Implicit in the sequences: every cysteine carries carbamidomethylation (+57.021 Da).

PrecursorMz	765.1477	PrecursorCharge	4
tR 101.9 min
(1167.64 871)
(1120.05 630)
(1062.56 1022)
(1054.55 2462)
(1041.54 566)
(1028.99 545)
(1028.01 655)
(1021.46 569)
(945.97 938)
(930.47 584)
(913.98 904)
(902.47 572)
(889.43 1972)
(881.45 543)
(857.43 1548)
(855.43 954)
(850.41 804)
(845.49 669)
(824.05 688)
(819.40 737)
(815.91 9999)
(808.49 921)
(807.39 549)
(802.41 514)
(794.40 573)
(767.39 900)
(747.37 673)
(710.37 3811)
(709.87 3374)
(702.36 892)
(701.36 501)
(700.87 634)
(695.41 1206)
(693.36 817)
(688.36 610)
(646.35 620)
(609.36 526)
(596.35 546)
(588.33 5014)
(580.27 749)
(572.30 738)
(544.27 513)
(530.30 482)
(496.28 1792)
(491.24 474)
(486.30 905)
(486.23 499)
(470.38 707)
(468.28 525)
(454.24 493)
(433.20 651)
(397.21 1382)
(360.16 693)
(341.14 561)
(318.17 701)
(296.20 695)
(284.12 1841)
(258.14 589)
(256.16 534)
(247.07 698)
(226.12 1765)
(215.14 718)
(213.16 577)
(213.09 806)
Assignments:
588.33: y10^2+
709.87: y12^2+
767.39: y13^2+
815.91: y14^2+
544.27: y14^3+
889.43: y15^2+
945.97: y16^2+
596.35: b6
695.41: b7
808.49: b8
1054.55: b10
1167.64: b11
700.87: y12-H2O^2+
701.36: y12-NH3^2+
807.39: y14-NH3^2+
857.43: y15-CH4SO^2+
913.98: y16-CH4SO^2+
213.09: int PD
213.16: int LV
215.14: int TL
247.07: int MD
284.12: int PAD
341.14: int PDQ
360.16: int IMD
397.21: int PADL
496.28: int PADLV
609.36: int PADLVI
710.37: y12^2+ isotope
Putative peptide: AKPADLVIMDILM[+15.9949]PDQDGLESIMTLRR, 90%
Calculated mass: 3056.5708 Da
Precursor error: -3.0 ppm
Matched intensity: 65%
Residues whose order the peaks leave open: A1-L6, M9-D10, Q16-D17, G18-R27

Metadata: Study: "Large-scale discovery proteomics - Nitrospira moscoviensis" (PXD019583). Origin (species): Nitrospira moscoviensis. Sample details: run type: fraction series; strain: M-1; genome: NZ_CP011801.1; material: cells; medium: NOB mineral salts medium with nitrite; setting: membrane bioreactor, steady state; extract: soluble protein fraction, high pH reversed-phase fractionated; fraction: high pH fraction 7. The peptides result from digestion with trypsin. Mass spectrometer: Q Exactive.